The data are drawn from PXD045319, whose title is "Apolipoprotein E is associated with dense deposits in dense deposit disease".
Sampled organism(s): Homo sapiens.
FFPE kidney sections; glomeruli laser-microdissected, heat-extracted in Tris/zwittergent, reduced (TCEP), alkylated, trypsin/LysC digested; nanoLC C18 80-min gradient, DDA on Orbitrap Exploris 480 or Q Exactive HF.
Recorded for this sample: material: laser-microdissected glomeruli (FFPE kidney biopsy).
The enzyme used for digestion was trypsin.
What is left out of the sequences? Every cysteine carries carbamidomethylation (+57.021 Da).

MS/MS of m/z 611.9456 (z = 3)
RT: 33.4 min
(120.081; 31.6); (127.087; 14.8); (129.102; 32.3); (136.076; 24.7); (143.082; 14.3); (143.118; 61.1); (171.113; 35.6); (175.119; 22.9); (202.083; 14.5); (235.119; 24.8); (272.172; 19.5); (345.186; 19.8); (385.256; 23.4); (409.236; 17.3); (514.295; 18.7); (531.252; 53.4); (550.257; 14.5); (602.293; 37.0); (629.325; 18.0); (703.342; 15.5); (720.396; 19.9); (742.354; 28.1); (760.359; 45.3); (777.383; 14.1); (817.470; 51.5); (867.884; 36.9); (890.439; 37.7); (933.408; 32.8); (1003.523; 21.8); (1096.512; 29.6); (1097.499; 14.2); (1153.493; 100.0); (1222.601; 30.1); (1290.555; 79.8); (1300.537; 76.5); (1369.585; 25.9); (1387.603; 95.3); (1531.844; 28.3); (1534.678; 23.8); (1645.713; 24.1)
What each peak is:
175.119: y1
272.172: y2
385.256: y3
514.295: y4
629.325: y5
933.408: y8
1153.493: y10
1290.555: y11
1387.603: y12
1534.678: y13
867.884: y15^2
171.113: b2
1369.585: y12-H2O
1645.713: y14-H2O
143.118: a2
235.119: int PH
120.081: imm F
136.076: imm Y
First choice: VAEFPHGYGSCDEIPR (confidence 0.99)
Calculated monoisotopic mass: 1832.8152 Da; Error: -0.1 ppm; Share of listed intensity explained: 53%; Backbone bonds with an ion: 12 of 15; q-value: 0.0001; Species: Homo sapiens